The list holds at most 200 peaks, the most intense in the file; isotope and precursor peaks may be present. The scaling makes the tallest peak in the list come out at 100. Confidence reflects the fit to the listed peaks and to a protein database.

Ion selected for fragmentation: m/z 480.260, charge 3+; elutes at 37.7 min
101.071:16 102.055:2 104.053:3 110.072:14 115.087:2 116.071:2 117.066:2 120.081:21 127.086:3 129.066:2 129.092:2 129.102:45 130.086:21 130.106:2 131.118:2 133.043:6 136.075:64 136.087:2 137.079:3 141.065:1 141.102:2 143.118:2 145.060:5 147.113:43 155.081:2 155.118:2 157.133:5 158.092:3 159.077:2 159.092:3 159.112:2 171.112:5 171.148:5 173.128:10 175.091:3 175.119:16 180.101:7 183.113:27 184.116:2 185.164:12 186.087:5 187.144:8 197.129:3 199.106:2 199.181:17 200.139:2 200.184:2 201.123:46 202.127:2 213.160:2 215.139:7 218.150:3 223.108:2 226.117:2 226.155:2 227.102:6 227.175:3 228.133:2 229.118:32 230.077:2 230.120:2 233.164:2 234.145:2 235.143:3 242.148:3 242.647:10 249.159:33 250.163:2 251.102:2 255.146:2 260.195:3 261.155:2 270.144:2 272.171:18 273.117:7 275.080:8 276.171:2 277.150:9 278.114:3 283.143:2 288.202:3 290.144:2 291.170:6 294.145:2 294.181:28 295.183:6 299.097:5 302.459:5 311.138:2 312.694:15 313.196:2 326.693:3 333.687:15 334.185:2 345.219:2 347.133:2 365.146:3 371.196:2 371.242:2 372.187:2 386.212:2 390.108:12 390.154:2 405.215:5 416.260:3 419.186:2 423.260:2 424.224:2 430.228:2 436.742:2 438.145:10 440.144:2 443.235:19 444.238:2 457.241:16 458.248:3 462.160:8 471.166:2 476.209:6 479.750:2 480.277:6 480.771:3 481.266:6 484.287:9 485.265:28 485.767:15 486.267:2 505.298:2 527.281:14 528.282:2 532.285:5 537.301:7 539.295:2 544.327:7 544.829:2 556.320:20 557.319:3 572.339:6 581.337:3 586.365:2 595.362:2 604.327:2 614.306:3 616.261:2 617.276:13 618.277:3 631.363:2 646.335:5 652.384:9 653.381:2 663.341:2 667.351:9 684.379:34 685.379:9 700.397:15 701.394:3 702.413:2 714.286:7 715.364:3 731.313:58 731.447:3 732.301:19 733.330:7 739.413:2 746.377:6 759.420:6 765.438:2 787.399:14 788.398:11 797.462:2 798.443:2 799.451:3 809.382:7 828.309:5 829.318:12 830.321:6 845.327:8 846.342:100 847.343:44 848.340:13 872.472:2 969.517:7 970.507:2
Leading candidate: LVRDPASYNYIK
Match probability: 99%
Modifications: none | Elemental formula: C66H103N17O19 | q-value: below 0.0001 | Source protein: Myosin-IA (100122677, A0A7M7QSM4) | Protein positions: 219-230 | Protein's organism: Nasonia vitripennis | Neutral mass: 1437.758 Da | Residues whose order the peaks leave open: R3-D4
Peak annotations: imm Y = 136.075; y1-H2O = 129.102; y1 = 147.113; y1-NH3 = 130.086; b8-NH3²⁺ = 443.235; y6 = 787.399; a2 = 185.164; y6 isotope = 788.398; b4²⁺ = 242.647; b6 = 652.384; b4 = 484.287; y4 = 537.301; b5²⁺ = 291.170; b6²⁺ = 326.693; b5 = 581.337; imm Y isotope = 137.079; y2 = 260.195; y11²⁺ = 663.341; b7 = 739.413; b2 = 213.160; y3 = 423.260; y1-H2O isotope = 130.106
Likely interfering peptide: LDNC(+57.02)YFK/2 at m/z 480.22, with b2 = 229.118; y2 = 294.181; y3 = 457.241; y4 = 617.276; y5 = 731.313; y6 = 846.342

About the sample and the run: The analysed material came from Nasonia vitripennis. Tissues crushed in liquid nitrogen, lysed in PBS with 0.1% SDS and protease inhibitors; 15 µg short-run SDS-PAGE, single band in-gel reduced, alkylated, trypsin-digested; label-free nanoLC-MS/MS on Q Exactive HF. The sample was digested using trypsin. Instrument used: Q Exactive HF.